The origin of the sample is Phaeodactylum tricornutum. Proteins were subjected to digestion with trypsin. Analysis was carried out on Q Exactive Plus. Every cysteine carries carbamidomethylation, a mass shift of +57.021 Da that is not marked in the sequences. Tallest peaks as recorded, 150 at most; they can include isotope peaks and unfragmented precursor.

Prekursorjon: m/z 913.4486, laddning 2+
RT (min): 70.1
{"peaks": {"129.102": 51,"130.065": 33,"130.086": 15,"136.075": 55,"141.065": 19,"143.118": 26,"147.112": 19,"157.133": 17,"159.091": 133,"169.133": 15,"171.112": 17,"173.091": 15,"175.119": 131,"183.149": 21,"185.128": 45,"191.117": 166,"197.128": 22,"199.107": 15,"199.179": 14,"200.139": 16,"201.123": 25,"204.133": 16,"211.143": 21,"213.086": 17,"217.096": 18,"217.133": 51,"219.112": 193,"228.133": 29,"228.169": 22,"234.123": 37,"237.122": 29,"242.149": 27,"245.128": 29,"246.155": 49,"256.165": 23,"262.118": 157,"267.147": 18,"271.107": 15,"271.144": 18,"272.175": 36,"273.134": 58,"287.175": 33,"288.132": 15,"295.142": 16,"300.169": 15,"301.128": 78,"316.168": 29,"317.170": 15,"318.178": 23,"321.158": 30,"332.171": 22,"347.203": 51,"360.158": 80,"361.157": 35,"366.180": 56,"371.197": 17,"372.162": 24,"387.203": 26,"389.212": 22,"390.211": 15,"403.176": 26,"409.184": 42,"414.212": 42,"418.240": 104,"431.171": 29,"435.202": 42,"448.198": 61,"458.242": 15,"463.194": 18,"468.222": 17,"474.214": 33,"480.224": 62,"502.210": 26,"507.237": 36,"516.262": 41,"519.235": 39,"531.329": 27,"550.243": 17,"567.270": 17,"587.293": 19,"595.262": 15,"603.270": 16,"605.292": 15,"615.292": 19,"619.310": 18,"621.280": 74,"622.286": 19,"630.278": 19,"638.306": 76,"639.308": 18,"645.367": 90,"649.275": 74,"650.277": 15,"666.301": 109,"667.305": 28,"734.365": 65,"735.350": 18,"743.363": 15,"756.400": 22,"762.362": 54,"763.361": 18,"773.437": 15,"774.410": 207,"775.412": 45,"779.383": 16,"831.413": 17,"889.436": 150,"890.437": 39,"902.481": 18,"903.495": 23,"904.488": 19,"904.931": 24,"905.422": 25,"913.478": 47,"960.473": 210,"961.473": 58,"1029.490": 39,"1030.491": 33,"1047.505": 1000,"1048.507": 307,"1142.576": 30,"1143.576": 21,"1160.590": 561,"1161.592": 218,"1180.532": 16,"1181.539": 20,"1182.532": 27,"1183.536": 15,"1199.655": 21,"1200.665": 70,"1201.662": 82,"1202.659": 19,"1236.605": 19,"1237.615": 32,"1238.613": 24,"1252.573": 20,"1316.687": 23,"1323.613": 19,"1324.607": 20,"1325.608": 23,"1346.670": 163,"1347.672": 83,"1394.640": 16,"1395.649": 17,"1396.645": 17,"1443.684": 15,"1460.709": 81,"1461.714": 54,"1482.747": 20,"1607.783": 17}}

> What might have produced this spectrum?
1. AFFNWISADENIATAR - confident

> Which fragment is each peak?
1047.505: y10
1160.590: y11
1048.507: y10 iso1
1161.592: y11 iso1
960.473: y9
774.410: y7
219.112: b2
191.117: a2
1346.670: y12
262.118: int FN
889.436: y8
159.091: immonium W
175.119: y1
666.301: b5
418.240: y4
645.367: y6
1347.672: y12 iso1
1460.709: y13
301.128: int NW
638.306: a5
649.275: b5-NH3
480.224: b4
448.198: int FNW
961.473: y9 iso1
273.134: int NW-CO
366.180: b3
762.362: b6-NH3
1461.714: y13 iso1
347.203: y3
246.155: y2
185.128: int IA
775.412: y7 iso1
414.212: int NWI
409.184: int FFN
890.437: y8 iso1
1029.490: y10-H2O
234.123: int FN-CO
272.175: int WI-CO
1030.491: y10-H2O iso1
1142.576: y11-H2O
228.133: int NI
667.305: b5 iso1
531.329: y5
387.203: int WIS
201.123: int IS
904.931: p-NH3^2
756.400: y7-H2O
1143.576: y11-H2O iso1
639.308: a5 iso1
763.361: b6-NH3 iso1
267.147: int FF-CO
463.194: b4-NH3
157.133: int IA-CO
1607.783: y14
779.383: b6
295.142: int FF
200.139: int NI-CO
595.262: int FFNW
300.169: int WI
173.091: int AT
1443.684: y13-NH3
650.277: b5-NH3 iso1
458.242: int WISA

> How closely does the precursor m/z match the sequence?
The m/z should be 913.4470 in theory, so the error is +1.7 ppm.

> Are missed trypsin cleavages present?
Zero.

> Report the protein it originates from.
Plastid lipid-associated protein/fibrillin conserved domain-containing protein (PTTT1_LOCUS33885, A0A8J9X5W4), residues 220 to 235.